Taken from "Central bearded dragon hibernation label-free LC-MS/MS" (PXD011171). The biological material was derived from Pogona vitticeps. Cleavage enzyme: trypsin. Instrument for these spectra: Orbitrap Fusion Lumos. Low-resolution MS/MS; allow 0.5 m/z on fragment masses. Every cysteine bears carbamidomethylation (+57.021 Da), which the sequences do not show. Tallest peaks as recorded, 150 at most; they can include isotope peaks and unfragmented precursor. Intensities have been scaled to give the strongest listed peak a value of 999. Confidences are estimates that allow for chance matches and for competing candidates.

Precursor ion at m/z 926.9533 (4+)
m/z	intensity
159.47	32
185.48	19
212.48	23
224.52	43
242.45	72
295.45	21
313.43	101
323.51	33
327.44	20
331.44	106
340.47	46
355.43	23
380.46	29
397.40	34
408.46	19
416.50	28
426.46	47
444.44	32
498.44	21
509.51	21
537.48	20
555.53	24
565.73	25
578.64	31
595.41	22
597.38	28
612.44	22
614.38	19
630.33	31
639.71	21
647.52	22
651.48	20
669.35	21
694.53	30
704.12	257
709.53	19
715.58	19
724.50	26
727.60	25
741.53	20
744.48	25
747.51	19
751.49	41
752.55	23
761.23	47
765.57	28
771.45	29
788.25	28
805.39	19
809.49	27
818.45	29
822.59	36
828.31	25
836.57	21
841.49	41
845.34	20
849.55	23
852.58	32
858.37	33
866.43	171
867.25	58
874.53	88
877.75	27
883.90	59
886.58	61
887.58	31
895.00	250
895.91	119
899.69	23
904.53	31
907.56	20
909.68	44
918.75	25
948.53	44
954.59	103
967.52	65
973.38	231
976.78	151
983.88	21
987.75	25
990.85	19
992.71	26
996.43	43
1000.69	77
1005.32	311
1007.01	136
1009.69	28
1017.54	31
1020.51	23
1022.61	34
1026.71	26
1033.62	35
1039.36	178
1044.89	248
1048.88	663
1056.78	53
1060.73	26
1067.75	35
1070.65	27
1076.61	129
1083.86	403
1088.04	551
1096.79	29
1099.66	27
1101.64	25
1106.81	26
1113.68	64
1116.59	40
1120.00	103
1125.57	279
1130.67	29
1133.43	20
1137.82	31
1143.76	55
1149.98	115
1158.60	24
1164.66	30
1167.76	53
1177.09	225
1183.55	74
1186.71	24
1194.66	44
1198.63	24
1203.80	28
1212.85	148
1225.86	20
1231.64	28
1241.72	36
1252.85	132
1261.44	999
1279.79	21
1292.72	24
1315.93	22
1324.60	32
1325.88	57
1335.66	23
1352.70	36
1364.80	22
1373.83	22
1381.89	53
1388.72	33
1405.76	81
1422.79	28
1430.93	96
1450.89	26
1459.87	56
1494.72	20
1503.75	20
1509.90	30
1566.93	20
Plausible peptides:
1) GTTAIENTGPNKPAWASGYGPNDFQLLCLNGERR	near certain
Chemical formula: C160H246N48O52S | Calculated monoisotopic mass: 3703.7801 Da | Matched intensity: 52% | Bonds covered: 20 of 33 | Residues whose order the peaks leave open: G1-A4, P10-K12, P21-D23, F24-Q25, L29-R34
Marked peaks:
331.44 y2 or b4
744.48 y6
788.25 b8
845.34 b9
866.43 y14++
895.00 y15++
904.53 y7
954.59 y25+++
973.38 y26+++
976.78 y16++
1005.32 y17++
1007.01 y27+++
1017.54 y8
1044.89 y28+++
1048.88 y18++
1083.86 y19++
1088.04 y29+++
1125.57 y30+++
1130.67 y9
1177.09 y20++
1212.85 y21++
1261.44 y22++
1352.70 b14
1405.76 y11
1430.93 y25++